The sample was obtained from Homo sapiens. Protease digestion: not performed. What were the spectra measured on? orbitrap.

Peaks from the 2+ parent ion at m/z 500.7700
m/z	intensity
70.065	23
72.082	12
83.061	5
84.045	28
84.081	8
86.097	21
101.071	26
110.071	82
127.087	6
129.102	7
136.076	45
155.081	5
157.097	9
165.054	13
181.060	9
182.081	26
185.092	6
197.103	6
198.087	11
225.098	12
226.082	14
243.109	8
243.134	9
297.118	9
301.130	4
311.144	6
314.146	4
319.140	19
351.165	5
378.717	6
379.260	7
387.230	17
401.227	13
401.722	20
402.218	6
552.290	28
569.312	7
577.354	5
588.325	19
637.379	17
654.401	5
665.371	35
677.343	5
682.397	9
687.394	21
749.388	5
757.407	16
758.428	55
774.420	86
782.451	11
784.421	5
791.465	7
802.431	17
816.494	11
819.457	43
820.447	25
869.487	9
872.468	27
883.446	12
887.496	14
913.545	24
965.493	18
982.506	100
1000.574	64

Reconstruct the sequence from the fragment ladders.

The precursor sits at m/z 500.7700 with charge 2+, so the neutral mass is 999.525 Da.

y series, C-terminal residue first, counted from water plus a proton (19.018):
y1 182.081: +163.063 = Y
y2 319.140: +137.059 = H
y4 588.325: +269.185 = a gap that fits L/I + R (order open)
y5 687.394: +99.069 = V
y6 758.428: +71.034 = A
y7 872.468: +114.040 = N
MH+ exceeds the last y ion by 128.06, corresponding to Q

b series | from N-terminus | start H+ (1.007):
b2 243.109: +242.102 = a gap that fits N + Q (order open)
b3 314.146: +71.037 = A
b5 569.312: +255.166 = a gap that fits R + V (order open)
b6 682.397: +113.085 = L/I
b7 819.457: +137.060 = H
Subtract the last b ion from the whole peptide (MH+, less water): 163.07 = Y

b 569.312 plus y 588.325 differs from the neutral mass plus two protons by 156.10 = R

The assignment is QNAVRLHY, and calculation gives its mass as 999.525 Da. Note that the steps do not separate L from I.

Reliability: 0.99
Explained peaks: 182.081 (y1) | 319.140 (y2) | 588.325 (y4) | 687.394 (y5) | 758.428 (y6) | 872.468 (y7) | 243.109 (b2) | 314.146 (b3) | 569.312 (b5) | 682.397 (b6) | 819.457 (b7) | 301.130 (y2-H2O) | 225.098 (b2-H2O) | 226.082 (b2-NH3) | 297.118 (b3-NH3) | 552.290 (b5-NH3) | 665.371 (b6-NH3) | 802.431 (b7-NH3) | 401.227 (b7-H2O²⁺) | 401.722 (b7-NH3²⁺) | 101.071 (a1) | 654.401 (a6) | 791.465 (a7) | 72.082 (V immonium) | 84.045 (Q-NH3 immonium) | 86.097 (L/I immonium) | 110.071 (H immonium) | 136.076 (Y immonium)